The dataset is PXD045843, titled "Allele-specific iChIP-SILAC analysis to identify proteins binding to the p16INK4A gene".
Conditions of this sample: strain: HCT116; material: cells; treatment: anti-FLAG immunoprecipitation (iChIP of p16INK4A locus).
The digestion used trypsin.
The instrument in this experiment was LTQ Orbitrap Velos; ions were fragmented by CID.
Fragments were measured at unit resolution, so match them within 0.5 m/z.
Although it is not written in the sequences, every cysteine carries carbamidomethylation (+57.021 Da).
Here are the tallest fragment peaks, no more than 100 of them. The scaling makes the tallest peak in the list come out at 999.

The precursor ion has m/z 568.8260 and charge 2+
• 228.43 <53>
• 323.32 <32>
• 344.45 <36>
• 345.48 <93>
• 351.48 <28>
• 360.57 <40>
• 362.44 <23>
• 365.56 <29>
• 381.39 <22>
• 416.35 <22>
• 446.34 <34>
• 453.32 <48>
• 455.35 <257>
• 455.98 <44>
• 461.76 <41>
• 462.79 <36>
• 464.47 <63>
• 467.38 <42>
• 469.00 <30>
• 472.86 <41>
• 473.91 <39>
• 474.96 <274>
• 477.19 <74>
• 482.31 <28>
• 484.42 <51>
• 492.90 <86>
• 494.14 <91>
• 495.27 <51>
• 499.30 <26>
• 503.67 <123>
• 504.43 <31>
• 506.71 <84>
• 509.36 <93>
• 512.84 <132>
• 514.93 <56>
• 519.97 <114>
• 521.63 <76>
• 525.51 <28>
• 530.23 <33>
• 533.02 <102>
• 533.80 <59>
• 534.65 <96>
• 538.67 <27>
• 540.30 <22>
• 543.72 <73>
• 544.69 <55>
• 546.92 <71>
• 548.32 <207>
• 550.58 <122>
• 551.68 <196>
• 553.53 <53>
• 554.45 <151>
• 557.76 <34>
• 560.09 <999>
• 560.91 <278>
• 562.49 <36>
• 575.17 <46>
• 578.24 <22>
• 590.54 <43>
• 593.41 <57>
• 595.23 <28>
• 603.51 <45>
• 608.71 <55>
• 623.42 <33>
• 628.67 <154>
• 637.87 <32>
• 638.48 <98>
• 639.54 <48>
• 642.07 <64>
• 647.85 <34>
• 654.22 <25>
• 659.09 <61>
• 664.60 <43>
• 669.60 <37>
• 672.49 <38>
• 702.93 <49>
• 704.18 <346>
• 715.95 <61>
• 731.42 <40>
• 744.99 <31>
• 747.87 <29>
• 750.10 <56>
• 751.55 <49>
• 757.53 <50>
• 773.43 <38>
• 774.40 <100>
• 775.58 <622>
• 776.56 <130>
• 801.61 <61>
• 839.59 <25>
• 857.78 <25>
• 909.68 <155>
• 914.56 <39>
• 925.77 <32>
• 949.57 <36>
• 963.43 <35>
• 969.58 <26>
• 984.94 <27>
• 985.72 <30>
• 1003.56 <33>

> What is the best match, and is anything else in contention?
LNK(+6.02)HEENLK(+6.02) [95%]

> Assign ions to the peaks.
344.45 is b3-H2O, 345.48 is b3-NH3, 455.35 is y7^2, 492.90 is b8^2, 509.36 is y4, 560.09 is p-H2O^2, 638.48 is y5, 639.54 is y5 13C, 775.58 is y6, 776.56 is y6 13C, 909.68 is y7

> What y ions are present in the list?
y4, y5, y6 and y7.

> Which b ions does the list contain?
b8.

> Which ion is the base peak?
The identity of the m/z 560.09 peak is p-H2O^2: the whole peptide after loss of water.